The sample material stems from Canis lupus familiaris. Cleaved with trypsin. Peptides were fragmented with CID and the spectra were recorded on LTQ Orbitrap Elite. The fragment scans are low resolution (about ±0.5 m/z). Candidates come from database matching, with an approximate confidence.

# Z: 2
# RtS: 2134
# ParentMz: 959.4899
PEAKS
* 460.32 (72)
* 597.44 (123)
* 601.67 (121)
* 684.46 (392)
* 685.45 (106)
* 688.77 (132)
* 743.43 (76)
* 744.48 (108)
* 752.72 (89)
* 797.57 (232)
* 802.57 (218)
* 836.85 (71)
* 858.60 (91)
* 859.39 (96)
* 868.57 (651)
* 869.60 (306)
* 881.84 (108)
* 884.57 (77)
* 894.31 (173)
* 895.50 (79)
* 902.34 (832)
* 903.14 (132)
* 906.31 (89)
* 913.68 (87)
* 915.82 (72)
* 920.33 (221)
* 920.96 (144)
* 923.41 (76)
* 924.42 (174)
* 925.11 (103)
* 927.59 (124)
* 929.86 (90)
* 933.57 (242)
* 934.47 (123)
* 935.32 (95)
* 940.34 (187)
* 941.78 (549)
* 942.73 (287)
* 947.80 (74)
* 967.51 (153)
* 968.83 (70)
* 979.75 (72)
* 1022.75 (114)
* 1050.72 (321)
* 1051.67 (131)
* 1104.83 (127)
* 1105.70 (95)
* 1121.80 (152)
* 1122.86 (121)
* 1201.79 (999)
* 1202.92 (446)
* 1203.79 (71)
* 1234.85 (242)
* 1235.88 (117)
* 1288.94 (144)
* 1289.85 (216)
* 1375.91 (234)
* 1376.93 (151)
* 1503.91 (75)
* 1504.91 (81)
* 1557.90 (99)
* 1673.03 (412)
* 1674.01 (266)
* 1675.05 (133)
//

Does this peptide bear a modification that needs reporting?
None to report.

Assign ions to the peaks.
  460.32 y4
  597.44 y5 +H
  684.46 y6 +S
  868.57 y8 +AL
  1104.83 y10 +HV
  1201.79 y11 +P
  601.67 y11^2
  1288.94 y12 +S
  1375.91 y13 +S
  688.77 y13^2
  1503.91 y14 +Q
  752.72 y14^2
  858.60 y16^2 +LV
  902.34 y17^2 +S
  1050.72 b10
  1121.80 b11 +A
  1234.85 b12 +L
  1557.90 b15 +SHV
  1673.03 b16 +D
  933.57 b9-H2O
  797.57 y7 or b8-NH3
  685.45 y6 13C
  869.60 y8 13C
  934.47 b9-H2O 13C
  1051.67 b10 13C
  1105.70 y10 13C
  1122.86 b11 13C
  1202.92 y11 13C
  1235.88 b12 13C
  1376.93 y13 13C
  1504.91 y14 13C
  1674.01 b16 13C

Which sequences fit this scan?
DSLVQSSPHVALSHVDAR - 99%

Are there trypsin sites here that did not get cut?
Missed cleavages: none.

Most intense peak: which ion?
m/z 1201.79 is assigned as y11, that is, the last 11 residues (PHVALSHVDAR), charge 1+.

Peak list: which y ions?
y4, y5, y6, y8, y10, y11, y12, y13, y14, y16 and y17.